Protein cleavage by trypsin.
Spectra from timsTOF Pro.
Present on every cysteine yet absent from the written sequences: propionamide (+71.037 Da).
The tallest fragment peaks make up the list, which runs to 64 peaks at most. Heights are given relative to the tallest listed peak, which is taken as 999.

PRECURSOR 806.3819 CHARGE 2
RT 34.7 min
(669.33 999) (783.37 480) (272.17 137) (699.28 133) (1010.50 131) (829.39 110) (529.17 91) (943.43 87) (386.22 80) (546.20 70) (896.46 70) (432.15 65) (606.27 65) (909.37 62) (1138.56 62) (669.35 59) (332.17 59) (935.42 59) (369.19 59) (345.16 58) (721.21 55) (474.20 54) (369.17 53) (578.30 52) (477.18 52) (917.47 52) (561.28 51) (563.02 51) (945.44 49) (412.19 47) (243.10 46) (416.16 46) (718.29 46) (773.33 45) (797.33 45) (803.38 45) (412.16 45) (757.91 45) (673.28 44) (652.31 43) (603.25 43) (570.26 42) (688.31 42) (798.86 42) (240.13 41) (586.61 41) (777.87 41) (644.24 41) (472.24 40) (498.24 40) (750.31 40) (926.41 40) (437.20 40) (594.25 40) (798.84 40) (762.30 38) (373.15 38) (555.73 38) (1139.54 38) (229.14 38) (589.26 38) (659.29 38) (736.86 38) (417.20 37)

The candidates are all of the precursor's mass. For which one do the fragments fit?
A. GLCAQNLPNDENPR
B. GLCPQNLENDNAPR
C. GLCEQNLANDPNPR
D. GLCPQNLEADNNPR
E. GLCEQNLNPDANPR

E, namely GLCEQNLNPDANPR. For the b and y ions, the match counts are 4 for A, 3 for B, 10 for C, 4 for D and 12 for E.

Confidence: 0.99
Annotation:
669.33	y6
783.37	y7
272.17	y2
699.28	b6-NH3
1010.50	y9
829.39	b7
943.43	b8
386.22	y3
546.20	int(CEQN)
896.46	y8
432.15	int(CEQ)
1138.56	y10
369.19	y3-NH3
345.16	b3
474.20	b4
561.28	y10-NH3 2+
652.31	y6-NH3
777.87	y13 2+
926.41	b8-NH3